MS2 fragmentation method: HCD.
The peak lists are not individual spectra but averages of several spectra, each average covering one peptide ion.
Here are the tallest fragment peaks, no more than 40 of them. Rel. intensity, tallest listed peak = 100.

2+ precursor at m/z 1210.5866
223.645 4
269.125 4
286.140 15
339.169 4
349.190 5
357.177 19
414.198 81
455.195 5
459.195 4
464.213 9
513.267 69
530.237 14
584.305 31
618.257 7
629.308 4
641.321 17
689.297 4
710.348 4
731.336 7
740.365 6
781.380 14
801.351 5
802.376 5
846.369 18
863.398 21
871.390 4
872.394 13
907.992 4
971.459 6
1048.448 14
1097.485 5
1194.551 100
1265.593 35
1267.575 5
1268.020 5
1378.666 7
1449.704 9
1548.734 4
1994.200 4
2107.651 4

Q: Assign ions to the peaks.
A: y3 349.190 | y4 464.213 | y6 740.365 | y7 871.390 | y9 1097.485 | y10 1194.551 | y11 1265.593 | y12 1378.666 | y13 1449.704 | b2 286.140 | b3 357.177 | b4 414.198 | b5 513.267 | b6 584.305 | b7 641.321 | b8 801.351 | b9 872.394 | b10 971.459 | b3-18 339.169 | internal-PPEM 455.195 | internal-PPEMY 618.257 | internal-PPEMYI 731.336

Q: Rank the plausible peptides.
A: [+43.0058]-ELAGVAGC[+57.0215]AVAIAPPEMYIDMAK, almost certain, 99%

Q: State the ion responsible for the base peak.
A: What appears at m/z 1194.551 is y10, namely the last 10 residues (PPEMYIDMAK), charge 1+.

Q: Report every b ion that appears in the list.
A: b2, b3, b4, b5, b6, b7, b8, b9 and b10.

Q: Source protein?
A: Triosephosphate isomerase (tpiA, P0A858), residues 29 to 51.

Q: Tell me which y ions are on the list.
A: y3, y4, y6, y7, y9, y10, y11, y12 and y13.